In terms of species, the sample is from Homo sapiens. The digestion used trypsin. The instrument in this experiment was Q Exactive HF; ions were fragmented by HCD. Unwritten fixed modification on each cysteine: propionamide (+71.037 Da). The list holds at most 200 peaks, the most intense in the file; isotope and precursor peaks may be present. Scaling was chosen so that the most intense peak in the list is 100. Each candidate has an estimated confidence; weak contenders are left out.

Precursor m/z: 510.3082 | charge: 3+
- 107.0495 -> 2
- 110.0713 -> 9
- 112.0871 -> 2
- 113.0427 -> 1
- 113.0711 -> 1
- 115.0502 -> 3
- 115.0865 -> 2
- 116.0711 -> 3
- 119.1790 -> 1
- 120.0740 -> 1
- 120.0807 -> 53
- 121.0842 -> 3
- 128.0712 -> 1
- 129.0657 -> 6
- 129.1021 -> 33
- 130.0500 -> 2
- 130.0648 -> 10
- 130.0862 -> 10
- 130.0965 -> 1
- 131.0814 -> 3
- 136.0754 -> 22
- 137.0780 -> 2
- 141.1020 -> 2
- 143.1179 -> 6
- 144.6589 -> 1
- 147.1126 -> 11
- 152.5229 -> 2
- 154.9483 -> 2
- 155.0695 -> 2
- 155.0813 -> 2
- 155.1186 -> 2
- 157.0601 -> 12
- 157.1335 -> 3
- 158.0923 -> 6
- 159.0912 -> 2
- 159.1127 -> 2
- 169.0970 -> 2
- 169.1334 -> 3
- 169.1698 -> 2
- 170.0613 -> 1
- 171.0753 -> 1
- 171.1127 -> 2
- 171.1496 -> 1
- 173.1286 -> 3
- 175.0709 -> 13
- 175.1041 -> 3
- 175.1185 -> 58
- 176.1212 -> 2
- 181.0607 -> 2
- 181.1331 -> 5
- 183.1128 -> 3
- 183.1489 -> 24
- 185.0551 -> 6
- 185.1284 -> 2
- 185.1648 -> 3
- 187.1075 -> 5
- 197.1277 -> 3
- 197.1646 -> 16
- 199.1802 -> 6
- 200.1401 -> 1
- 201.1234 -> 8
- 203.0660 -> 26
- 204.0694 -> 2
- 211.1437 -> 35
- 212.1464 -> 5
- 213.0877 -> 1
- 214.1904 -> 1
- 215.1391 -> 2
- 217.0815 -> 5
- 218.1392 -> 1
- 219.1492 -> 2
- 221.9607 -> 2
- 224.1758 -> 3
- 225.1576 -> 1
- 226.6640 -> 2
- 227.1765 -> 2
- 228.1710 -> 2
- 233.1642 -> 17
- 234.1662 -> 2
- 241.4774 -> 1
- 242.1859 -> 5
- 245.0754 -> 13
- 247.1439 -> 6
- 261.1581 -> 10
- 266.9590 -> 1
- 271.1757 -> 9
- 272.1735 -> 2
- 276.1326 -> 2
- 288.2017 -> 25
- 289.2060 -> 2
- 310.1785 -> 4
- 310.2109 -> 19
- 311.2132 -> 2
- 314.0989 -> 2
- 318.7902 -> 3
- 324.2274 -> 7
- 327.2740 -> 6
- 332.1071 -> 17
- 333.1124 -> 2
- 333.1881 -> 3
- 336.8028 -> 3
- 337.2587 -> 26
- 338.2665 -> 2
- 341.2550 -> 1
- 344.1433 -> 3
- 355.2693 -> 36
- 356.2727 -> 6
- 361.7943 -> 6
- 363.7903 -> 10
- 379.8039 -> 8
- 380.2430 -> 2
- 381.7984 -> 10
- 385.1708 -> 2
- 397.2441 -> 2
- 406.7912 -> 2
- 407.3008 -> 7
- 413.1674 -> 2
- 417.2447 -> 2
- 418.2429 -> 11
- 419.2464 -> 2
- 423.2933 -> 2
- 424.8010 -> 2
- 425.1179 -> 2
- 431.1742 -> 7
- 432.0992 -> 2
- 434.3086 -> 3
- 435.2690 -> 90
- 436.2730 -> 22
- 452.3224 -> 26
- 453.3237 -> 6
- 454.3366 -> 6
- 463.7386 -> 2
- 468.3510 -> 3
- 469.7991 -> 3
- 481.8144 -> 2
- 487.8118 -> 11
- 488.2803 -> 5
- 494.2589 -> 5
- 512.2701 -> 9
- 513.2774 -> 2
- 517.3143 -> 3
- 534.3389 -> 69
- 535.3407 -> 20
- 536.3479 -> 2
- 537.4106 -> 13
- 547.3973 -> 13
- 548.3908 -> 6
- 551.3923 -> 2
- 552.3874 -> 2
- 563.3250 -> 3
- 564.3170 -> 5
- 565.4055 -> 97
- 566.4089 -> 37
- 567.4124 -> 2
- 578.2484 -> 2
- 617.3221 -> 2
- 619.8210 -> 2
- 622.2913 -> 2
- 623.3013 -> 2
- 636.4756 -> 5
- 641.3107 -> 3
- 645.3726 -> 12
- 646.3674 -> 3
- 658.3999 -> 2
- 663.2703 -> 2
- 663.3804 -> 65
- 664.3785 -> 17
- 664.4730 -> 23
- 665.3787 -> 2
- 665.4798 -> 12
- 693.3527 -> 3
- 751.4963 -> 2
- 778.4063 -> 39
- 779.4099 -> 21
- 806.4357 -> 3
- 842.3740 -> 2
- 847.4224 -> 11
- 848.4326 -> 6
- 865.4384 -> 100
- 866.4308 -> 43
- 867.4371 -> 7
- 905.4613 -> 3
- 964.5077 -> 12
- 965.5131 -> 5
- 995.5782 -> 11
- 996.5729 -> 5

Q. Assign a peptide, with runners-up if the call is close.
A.
* KLLPLVSDEVFIR [0.99]

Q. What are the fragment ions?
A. y7 (865.44), b5 (565.41), y3 (435.27), y4 (534.34), y5 (663.38), y1 (175.12), imm. F (120.08), y6 (778.41), b5 iso1 (566.41), b3 (355.27), internal LP (211.14), internal SD (203.07), b4 (452.32), b3-H2O (337.26), y2 (288.20), internal LP-CO (183.15), b6 (664.47), y3 iso1 (436.27), y6 iso1 (779.41), y4 iso1 (535.34), internal PLV (310.21), internal FI-CO (233.16), internal SDE (332.11), y5 iso1 (664.38), a5 (537.41), internal DE (245.08), internal SD-CO (175.07), b5-H2O (547.40), y8 (964.51), b6 iso1 (665.48), y5-H2O (645.37), y7-H2O (847.42), y3-NH3 (418.24), b9 (995.58), internal FI (261.16), y2-NH3 (271.18), internal PLVSD (512.27), internal VSDE (431.17), b6-NH3^2 (324.23), internal SD-H2O (185.06), internal LL-CO (199.18), y1-NH3 (158.09), internal VF (247.14), b4 iso1 (453.32), y7-H2O iso1 (848.43), a3 (327.27), b3 iso1 (356.27), b2 (242.19), internal LP iso1 (212.15), b9 iso1 (996.57), a6 (636.48), internal VS (187.11), internal DE-CO (217.08), y8 iso1 (965.51), imm. F iso1 (121.08), internal PLVSDE (641.31), internal DEV (344.14), b4-H2O (434.31), y4-NH3 (517.31), b2-H2O (224.18), b3-H2O^2 (169.13), internal PLVS (397.24), internal VS-H2O (169.10), internal LPLV (423.29), y3-NH3 iso1 (419.25), y5 iso2 (665.38), b5 iso2 (567.41), imm. R-NH3 (112.09), internal LL (227.18), internal SDE-H2O (314.10), internal PLV iso1 (311.21), internal PLVSD iso1 (513.28), internal VF-CO (219.15), y2 iso1 (289.21), y4 iso2 (536.35), y1 iso1 (176.12), internal VS-CO (159.11), internal SD iso1 (204.07), b4^2 (226.66), internal FI-CO iso1 (234.17), internal SDE iso1 (333.11), a2 (214.19), y3^2 (218.14), b2-NH3 (225.16)

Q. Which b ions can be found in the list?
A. b2, b3, b4, b5, b6 and b9.

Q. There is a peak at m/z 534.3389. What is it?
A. The ion observed at m/z 534.3389 is y4. It represents the last 4 residues (VFIR), charge 1+.

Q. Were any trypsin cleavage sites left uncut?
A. The count is 1, after K1.